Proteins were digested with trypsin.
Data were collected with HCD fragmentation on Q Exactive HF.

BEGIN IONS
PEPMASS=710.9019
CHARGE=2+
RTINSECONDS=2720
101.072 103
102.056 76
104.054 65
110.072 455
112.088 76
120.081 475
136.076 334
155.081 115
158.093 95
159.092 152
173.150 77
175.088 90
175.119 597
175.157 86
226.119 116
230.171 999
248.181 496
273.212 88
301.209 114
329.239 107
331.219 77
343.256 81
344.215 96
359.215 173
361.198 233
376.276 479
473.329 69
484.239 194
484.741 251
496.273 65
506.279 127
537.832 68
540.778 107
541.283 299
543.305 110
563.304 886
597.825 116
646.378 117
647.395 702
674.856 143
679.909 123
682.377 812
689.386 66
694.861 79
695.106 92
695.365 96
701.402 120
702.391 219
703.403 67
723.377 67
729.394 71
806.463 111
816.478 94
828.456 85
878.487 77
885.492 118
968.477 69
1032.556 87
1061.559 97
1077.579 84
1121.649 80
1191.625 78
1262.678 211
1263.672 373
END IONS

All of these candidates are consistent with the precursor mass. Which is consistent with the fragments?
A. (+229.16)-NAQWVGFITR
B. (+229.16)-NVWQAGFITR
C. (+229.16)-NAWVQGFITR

It is A, (+229.16)-NAQWVGFITR.

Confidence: confident
Fragment annotation:
ion	m/z
Q immonium	101.072
R-NH3 immonium	112.088
F immonium	120.081
y1-NH3	158.093
W immonium	159.092
y1	175.119
whole tag	230.171
b1	344.215
b3	543.305
precursor-NH3^2	702.391
b4	729.394
b5	828.456
y7	878.487
b6	885.492
b7	1032.556
y9	1077.579